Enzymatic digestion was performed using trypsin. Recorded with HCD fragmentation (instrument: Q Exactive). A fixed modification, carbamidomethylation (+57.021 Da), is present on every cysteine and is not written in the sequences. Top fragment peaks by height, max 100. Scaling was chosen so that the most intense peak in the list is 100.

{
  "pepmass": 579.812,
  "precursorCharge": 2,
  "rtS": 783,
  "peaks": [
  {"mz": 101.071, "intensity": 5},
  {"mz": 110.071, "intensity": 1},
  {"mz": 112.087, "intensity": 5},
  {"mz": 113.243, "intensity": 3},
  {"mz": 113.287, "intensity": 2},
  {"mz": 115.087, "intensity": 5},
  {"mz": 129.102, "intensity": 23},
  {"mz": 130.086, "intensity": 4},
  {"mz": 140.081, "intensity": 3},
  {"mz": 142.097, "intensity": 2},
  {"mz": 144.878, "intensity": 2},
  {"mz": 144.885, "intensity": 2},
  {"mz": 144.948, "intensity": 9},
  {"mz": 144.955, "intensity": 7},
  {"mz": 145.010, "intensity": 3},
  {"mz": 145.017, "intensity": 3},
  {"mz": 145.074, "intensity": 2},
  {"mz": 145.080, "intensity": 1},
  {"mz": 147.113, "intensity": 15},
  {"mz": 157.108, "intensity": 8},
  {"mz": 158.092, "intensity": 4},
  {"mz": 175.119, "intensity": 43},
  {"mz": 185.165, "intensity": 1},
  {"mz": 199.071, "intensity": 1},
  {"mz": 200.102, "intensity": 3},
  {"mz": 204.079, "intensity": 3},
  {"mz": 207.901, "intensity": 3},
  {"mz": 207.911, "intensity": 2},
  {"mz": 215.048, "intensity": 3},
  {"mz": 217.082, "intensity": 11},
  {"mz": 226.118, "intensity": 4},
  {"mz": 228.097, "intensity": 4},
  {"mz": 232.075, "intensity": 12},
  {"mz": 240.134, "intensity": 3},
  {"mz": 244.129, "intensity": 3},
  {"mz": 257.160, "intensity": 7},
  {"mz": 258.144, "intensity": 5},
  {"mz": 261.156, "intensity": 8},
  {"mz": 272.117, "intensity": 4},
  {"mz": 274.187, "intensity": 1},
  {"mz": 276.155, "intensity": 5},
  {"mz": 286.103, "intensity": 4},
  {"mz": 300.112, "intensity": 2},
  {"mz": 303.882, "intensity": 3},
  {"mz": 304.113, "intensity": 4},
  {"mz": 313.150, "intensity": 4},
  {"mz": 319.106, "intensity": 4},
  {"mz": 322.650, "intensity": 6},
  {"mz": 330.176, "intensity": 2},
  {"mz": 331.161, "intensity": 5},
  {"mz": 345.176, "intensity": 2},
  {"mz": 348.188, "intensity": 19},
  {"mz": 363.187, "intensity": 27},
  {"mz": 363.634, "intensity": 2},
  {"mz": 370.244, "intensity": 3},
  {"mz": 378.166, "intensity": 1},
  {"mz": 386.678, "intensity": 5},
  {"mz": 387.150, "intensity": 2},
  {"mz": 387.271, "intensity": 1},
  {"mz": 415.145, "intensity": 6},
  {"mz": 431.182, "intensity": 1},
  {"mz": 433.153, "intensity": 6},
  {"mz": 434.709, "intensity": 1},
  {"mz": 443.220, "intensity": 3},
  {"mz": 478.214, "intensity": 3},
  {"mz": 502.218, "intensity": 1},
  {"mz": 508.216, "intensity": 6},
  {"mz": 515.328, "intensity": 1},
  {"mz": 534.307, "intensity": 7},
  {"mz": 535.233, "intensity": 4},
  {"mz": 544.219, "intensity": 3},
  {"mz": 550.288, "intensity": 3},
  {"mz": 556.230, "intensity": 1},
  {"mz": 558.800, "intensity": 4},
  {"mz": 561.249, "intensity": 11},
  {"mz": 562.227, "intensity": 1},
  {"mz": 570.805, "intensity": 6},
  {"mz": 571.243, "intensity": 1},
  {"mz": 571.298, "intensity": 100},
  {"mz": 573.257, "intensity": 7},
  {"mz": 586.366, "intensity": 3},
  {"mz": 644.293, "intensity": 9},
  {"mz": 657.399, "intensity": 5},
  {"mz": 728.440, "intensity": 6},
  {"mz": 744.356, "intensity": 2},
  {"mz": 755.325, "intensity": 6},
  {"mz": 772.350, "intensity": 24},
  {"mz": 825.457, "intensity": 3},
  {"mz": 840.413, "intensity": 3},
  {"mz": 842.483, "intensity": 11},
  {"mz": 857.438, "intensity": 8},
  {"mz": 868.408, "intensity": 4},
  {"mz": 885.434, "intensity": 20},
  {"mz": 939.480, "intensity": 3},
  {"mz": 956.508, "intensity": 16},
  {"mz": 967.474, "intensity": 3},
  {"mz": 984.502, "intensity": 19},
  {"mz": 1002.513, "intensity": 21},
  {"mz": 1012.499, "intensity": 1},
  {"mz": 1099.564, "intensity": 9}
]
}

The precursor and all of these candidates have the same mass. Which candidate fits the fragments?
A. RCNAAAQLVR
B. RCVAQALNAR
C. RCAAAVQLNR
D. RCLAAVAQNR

RCNAAAQLVR, option A.

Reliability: almost certain
Fragment assignments:
m/z 175.12: y1
m/z 274.19: y2
m/z 387.27: y3
m/z 515.33: y4
m/z 586.37: y5
m/z 657.40: y6
m/z 728.44: y7
m/z 842.48: y8
m/z 1002.51: y9
m/z 431.18: b3
m/z 502.22: b4
m/z 573.26: b5
m/z 644.29: b6
m/z 322.65: b6++
m/z 772.35: b7
m/z 386.68: b7++
m/z 885.43: b8
m/z 443.22: b8++
m/z 984.50: b9
m/z 157.11: y1-H2O
m/z 158.09: y1-NH3
m/z 257.16: y2-NH3
m/z 370.24: y3-NH3
m/z 825.46: y8-NH3
m/z 300.11: b2-NH3
m/z 556.23: b5-NH3
m/z 755.33: b7-NH3
m/z 378.17: b7-NH3++
m/z 868.41: b8-NH3
m/z 434.71: b8-NH3++
m/z 967.47: b9-NH3
m/z 744.36: a7
m/z 857.44: a8
m/z 956.51: a9
m/z 570.81: prec-H2O++
m/z 571.30: prec-NH3++
m/z 200.10: int AQ
m/z 101.07: Imm-Q
m/z 112.09: Imm-R-NH3